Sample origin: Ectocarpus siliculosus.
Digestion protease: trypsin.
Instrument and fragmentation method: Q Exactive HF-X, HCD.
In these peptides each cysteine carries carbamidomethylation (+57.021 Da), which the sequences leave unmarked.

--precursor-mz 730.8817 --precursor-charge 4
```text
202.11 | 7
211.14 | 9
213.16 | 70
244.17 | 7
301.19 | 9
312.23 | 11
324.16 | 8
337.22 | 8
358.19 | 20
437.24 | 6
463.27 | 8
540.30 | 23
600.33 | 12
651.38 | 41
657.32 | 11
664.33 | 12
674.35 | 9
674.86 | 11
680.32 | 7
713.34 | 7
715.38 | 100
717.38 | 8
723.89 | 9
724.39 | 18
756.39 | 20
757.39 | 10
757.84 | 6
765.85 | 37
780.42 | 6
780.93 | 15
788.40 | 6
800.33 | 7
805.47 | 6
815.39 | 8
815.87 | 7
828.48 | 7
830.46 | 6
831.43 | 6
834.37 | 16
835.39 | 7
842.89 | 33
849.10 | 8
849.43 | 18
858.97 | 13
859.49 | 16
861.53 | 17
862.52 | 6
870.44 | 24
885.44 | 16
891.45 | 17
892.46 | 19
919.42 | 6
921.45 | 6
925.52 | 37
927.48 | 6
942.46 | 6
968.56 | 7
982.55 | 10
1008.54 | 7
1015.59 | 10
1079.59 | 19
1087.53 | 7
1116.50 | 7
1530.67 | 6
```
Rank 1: IVVPPELGYVEGCK(me)DGNPGPIPM(ox)GLGPK
Match probability: 90%
Mods: methylation on K14 and oxidation on M23; Formula: C131H210N32O39S2; Explained intensity: 49%; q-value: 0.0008; Protein: peptidylprolyl isomerase (Esi_0125_0019, D7FIZ9)
What each peak is: 213.16 [b2]; 244.17 [y2]; 301.19 [y3]; 312.23 [b3]; 324.16 [int PPE]; 358.19 [y7++]; 437.24 [int PPEL]; 463.27 [y9++]; 540.30 [y11++]; 651.38 [y7-CH4SO]; 657.32 [int PPELGY]; 715.38 [y7]; 805.47 [b8]; 828.48 [y8]; 861.53 [y9-CH4SO]; 870.44 [y25+++]; 925.52 [y9]; 968.56 [b9]; 982.55 [y10]; 1015.59 [y11-CH4SO]; 1079.59 [y11]